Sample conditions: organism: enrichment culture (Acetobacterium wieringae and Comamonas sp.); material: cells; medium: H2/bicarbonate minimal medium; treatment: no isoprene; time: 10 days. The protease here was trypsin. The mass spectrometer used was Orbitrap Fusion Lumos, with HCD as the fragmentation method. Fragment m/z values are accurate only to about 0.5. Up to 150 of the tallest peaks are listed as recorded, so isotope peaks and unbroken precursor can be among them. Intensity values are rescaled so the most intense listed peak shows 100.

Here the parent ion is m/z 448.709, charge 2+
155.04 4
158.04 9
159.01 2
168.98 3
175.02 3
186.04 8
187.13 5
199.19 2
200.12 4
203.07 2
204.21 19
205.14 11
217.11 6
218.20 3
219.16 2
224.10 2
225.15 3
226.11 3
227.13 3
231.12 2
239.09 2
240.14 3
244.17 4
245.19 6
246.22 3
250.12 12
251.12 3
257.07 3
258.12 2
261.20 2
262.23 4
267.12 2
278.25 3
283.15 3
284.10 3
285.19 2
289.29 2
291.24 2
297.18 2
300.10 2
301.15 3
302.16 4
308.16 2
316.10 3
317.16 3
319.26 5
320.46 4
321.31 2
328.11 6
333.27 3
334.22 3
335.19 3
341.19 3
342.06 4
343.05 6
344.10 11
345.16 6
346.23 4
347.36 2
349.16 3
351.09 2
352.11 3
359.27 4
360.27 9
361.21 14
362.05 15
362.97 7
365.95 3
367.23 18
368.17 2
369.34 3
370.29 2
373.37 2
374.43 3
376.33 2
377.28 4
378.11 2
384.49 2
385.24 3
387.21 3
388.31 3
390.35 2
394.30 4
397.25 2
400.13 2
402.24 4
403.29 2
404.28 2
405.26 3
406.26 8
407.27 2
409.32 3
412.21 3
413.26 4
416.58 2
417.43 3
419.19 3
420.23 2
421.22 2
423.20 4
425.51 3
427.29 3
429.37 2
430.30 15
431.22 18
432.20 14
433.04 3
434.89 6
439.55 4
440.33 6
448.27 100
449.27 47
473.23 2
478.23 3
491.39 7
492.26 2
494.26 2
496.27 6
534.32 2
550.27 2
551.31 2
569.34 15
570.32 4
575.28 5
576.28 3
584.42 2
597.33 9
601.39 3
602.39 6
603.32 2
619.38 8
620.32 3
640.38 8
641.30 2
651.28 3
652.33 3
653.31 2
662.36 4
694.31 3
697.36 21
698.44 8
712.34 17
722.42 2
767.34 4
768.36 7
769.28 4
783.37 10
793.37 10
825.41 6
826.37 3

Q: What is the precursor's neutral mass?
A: 895.403 Da, from (m/z − 1.00728) × 2.

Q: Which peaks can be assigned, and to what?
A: 204.21: y2 +GK; 319.26: y3 +D; 406.26: y4 +S; 569.34: y5 +Y; 640.38: y6 +A; 697.36: y7 +G; 768.36: y8 +A; 825.41: y9 +G; 200.12: b3 +AGA; 491.39: b6 +GAY; 473.23: b6-H2O; 407.27: y4+i; 492.26: b6+i; 570.32: y5+i; 641.30: y6+i; 698.44: y7+i; 769.28: y8+i; 826.37: y9+i

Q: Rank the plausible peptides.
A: AGAGAYSDGK (secure, 99%)

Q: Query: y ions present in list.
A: y2, y3, y4, y5, y6, y7, y8 and y9.

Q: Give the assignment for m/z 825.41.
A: Assignment for m/z 825.41: y9, i.e. the last 9 residues (GAGAYSDGK), charge 1+.

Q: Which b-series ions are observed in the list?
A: b3 and b6.

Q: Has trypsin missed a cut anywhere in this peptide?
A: Missed sites: 0.